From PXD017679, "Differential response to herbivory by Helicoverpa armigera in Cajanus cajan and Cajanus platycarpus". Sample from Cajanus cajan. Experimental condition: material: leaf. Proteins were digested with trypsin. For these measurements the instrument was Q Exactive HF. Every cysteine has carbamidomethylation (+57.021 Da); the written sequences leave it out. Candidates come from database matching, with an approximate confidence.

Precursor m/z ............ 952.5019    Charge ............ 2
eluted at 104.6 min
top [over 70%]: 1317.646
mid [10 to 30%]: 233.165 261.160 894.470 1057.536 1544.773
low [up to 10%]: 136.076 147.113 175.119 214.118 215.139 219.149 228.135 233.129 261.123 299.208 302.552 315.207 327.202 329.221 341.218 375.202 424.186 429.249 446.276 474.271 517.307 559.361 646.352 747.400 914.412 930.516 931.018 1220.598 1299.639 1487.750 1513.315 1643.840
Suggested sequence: IFVGGLPYYFTETQIR
Confidence in the match: firm
PTMs: none; Formula: C92H134N20O24; Calculated monoisotopic mass: 1902.9880 Da; Precursor error: +0.7 ppm; Cleavages seen: 12 of 15; Protein match: Splicing factor U2af large subunit (KK1_015698, A0A151SZL6); Location: 356-371; Species: Cajanus cajan
Annotation:
y1	175.12
y4	517.31
y5	646.35
y6	747.40
y7	894.47
y8	1057.54
y9	1220.60
y10	1317.65
y12	1487.75
y13	1544.77
y14	1643.84
b2	261.16
b5	474.27
y10-H2O	1299.64
a2	233.17
a5	446.28
internal-VGG	214.12
internal-GGL	228.14
internal-PY-CO	233.13
internal-PY	261.12
internal-VGGL	327.20
internal-PYY	424.19
imm. Y	136.08